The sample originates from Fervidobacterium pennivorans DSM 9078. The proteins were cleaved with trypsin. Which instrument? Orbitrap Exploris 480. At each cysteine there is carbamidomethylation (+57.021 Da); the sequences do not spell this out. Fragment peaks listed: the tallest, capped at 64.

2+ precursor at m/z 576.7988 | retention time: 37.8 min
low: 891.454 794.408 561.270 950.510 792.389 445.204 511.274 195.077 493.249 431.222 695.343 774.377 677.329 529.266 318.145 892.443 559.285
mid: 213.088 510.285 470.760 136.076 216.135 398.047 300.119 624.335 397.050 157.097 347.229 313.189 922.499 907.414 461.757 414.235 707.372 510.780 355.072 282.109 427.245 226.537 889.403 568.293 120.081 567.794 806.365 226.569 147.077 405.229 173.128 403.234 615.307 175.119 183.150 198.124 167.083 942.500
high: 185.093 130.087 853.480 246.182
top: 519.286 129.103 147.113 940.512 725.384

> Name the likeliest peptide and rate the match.
DPSKTNYTVK
Confidence in the match: 0.99

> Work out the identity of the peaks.
m/z 129.103: y1-H2O
m/z 130.087: y1-NH3
m/z 136.076: imm Y
m/z 147.113: y1
m/z 185.093: a2
m/z 195.077: b2-H2O
m/z 198.124: internal SK-H2O
m/z 213.088: b2
m/z 216.135: internal SK
m/z 246.182: y2
m/z 282.109: b3-H2O
m/z 300.119: b3
m/z 313.189: internal PSK
m/z 347.229: y3
m/z 414.235: internal PSKT
m/z 427.245: y7^2
m/z 445.204: b8-H2O^2
m/z 461.757: y8-H2O^2
m/z 470.760: y8^2
m/z 519.286: y9^2
m/z 529.266: b5
m/z 567.794: parent-H2O^2
m/z 568.293: parent-NH3^2
m/z 624.335: y5
m/z 707.372: y6-H2O
m/z 725.384: y6
m/z 806.365: b7
m/z 853.480: y7
m/z 889.403: b8-H2O
m/z 907.414: b8
m/z 922.499: y8-H2O
m/z 940.512: y8

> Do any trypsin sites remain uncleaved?
Missed cleavage count: 1; located after K4.